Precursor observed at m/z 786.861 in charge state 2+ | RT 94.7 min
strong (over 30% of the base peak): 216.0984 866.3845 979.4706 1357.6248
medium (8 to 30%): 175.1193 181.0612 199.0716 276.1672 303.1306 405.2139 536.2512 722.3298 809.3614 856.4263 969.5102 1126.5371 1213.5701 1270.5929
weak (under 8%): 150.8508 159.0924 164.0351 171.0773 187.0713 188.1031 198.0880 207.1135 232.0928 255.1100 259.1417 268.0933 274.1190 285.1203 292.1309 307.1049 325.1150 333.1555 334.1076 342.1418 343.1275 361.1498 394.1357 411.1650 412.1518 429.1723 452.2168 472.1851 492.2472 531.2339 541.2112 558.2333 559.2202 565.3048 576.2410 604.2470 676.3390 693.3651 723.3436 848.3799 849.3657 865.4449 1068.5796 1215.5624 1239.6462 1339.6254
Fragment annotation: immonium W (159.0924) | y1 (175.1193) | a2 (188.1031) | b2-H2O (198.0880) | b2-NH3 (199.0716) | b2 (216.0984) | internal-SGS (232.0928) | y2-NH3 (259.1417) | internal-SW (274.1190) | y2 (276.1672) | b3-H2O (285.1203) | internal-GSF (292.1309) | b3 (303.1306) | b4-H2O (342.1418) | b4-NH3 (343.1275) | y3 (405.2139) | b5-H2O (429.1723) | y4 (536.2512) | b6-H2O (576.2410) | y5 (722.3298) | y6 (809.3614) | y7-H2O (848.3799) | y7-NH3 (849.3657) | y7 (866.3845) | y8 (979.4706) | y9 (1126.5371) | y10 (1213.5701) | y11 (1270.5929) | y12 (1357.6248)
Best candidate: SQSGSFLGSWMETR (99%)
PTMs: none
Molecular formula: C67H101N19O23S
Backbone bonds with an ion: 12 of 13
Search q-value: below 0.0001
Protein's organism: Bombyx mori
Residues the ladder does not order: S1-Q2

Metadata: Species: Bombyx mori. The sample: material: whole animal; time: pupa, day 3 post-pupation; stage: pupa. The digestion used trypsin. MS2 spectra: HCD, acquired on Orbitrap Exploris 480.